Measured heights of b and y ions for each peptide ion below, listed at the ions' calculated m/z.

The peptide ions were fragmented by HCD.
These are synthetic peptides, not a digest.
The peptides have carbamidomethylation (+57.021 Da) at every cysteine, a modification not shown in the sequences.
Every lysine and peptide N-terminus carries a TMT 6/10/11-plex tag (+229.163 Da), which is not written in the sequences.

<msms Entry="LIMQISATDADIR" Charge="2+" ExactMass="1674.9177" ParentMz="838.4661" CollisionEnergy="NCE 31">
<mz>288.203 1388.729 343.254 175.119 474.267 456.338 1220.594 715.437 1202.665 1333.678 828.521 587.379 848.411 961.495 1087.638 1501.813 761.379 915.553 1089.553</mz>
<intensity>100 44 32 20 19 17 17 16 15 14 13 12 10 8 7 7 3 3 3</intensity>
<ion>"y2" "b11" "b1" "y1" "y4" "b2" "y11" "b4" "b9" "y12" "b5" "b3" "y8" "y9" "b8" "b12" "y7" "b6" "y10"</ion>
</msms>

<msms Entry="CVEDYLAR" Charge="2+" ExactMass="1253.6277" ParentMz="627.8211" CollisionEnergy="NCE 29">
<mz>733.339 522.303 896.402 175.119 1009.486 1080.523 618.312 865.441 390.201 637.330 766.373 489.269</mz>
<intensity>100 97 28 27 25 25 15 15 14 10 6 5</intensity>
<ion>"b4" "y4" "b5" "y1" "b6" "b7" "b3" "y7" "b1" "y5" "y6" "b2"</ion>
</msms>

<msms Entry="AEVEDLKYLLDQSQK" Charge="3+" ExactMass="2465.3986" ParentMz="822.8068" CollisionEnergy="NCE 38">
<mz>376.276 874.498 773.388 719.425 847.516 703.900 430.250 622.369 760.442 834.452 591.366 790.974 947.536 1060.620 301.207 658.361 816.984 504.334 1223.683 969.551 1083.607 938.527 529.318</mz>
<intensity>100 62 53 52 39 33 31 25 24 23 22 21 20 15 14 14 12 11 11 10 10 9 5</intensity>
<ion>"y1" "b11²⁺" "b5" "y4" "y10²⁺" "b8²⁺" "b2" "b7²⁺" "b9²⁺" "y5" "y3" "y9²⁺" "y6" "y7" "b1" "b4" "b10²⁺" "y2" "y8" "y12²⁺" "y14²⁺" "b12²⁺" "b3"</ion>
</msms>

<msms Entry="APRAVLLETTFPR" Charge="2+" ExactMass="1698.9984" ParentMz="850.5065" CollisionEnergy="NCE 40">
<mz>301.207 272.172 621.336 175.119 540.342 641.390 1146.652 1079.677 700.406 590.866 1075.615 976.546 419.240 1281.773 863.462 475.821 554.361 1428.841 750.378 763.451 837.551 950.635 1180.725 625.398 714.924 398.260</mz>
<intensity>100 75 69 66 54 49 44 43 39 38 26 25 23 23 21 20 16 15 13 13 13 13 11 10 10 7</intensity>
<ion>"b1" "y2" "y5" "y1" "b8²⁺" "b10²⁺" "y10" "b8" "y12²⁺" "b9²⁺" "y9" "y8" "y3" "b10" "y7" "b7²⁺" "b3" "b11" "y6" "b12²⁺" "b6" "b7" "b9" "b4" "b11²⁺" "b2"</ion>
</msms>

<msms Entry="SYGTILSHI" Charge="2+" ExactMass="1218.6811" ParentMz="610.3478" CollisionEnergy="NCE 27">
<mz>544.801 951.535 269.161 864.503 356.193 751.419 638.335 469.277 317.202</mz>
<intensity>100 98 70 58 43 37 17 11 3</intensity>
<ion>"b8²⁺" "b7" "y2" "b6" "y3" "b5" "b4" "y4" "b1"</ion>
</msms>

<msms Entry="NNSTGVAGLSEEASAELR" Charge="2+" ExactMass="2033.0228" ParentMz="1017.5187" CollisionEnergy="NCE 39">
<mz>288.203 175.119 646.336 344.213 703.357 802.426 458.256 873.463 930.484 545.288 1388.686 1232.612 775.394 1161.575 1043.568 991.469 575.315 1489.749 1576.781 488.283 417.246 904.437 1130.600 1104.553 1259.643 1331.680 1690.824 1859.918 1459.723 1546.755 1746.834</mz>
<intensity>100 70 66 60 58 55 44 40 38 36 34 33 31 26 20 18 12 10 10 9 8 8 8 7 7 7 6 5 3 3 3</intensity>
<ion>"y2" "y1" "b4" "b1" "b5" "b6" "b2" "b7" "b8" "b3" "b12" "y12" "y7" "y11" "b9" "y9" "y5" "y15" "y16" "y4" "y3" "y8" "b10" "y10" "b11" "y13" "y17" "b17" "b13" "b14" "b16"</ion>
</msms>

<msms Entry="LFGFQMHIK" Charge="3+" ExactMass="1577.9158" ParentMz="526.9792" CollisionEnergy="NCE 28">
<mz>545.789 489.360 376.276 313.713 626.419 822.471 953.512 379.233 602.331 547.344 694.413 757.459 618.842 545.307 343.254 516.797 1090.571</mz>
<intensity>100 99 96 77 40 31 28 25 24 22 19 10 8 6 5 1 1</intensity>
<ion>"b7²⁺" "y2" "y1" "y3²⁺" "y3" "b5" "b6" "y4²⁺" "b8²⁺" "b3" "b4" "y4" "y8²⁺" "y7²⁺" "b1" "y6²⁺" "b7"</ion>
</msms>

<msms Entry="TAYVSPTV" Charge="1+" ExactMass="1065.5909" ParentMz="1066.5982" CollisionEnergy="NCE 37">
<mz>565.318 402.255 664.387 331.218 751.419 316.187 219.134 403.219</mz>
<intensity>100 76 34 31 15 7 4 2</intensity>
<ion>"b3" "b2" "b4" "b1" "b5" "y3" "y2" "y4"</ion>
</msms>

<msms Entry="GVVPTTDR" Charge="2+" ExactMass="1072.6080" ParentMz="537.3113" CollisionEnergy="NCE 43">
<mz>175.119 386.260 485.328 287.192 589.294 899.504 290.146 391.194 683.429 688.362 492.241 787.431</mz>
<intensity>100 72 68 25 14 6 5 4 4 4 2 2</intensity>
<ion>"y1" "b2" "b3" "b1" "y5" "b7" "y2" "y3" "b5" "y6" "y4" "y7"</ion>
</msms>

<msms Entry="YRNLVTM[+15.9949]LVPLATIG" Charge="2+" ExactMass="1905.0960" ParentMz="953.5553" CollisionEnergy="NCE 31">
<mz>668.386 1335.766 618.852 571.345 773.455 808.973 859.497 562.310 716.913 189.123 875.530 1236.697 916.039 290.171 361.208 670.413 1123.613 1616.940 976.578</mz>
<intensity>100 40 39 26 24 24 22 12 7 6 6 5 4 2 2 2 2 2 1</intensity>
<ion>"b9²⁺" "b9" "b8²⁺" "y6" "b11²⁺" "b12²⁺" "b13²⁺" "b7²⁺" "b10²⁺" "y2" "b5" "b8" "b14²⁺" "y3" "y4" "y7" "b7" "b12" "b6"</ion>
</msms>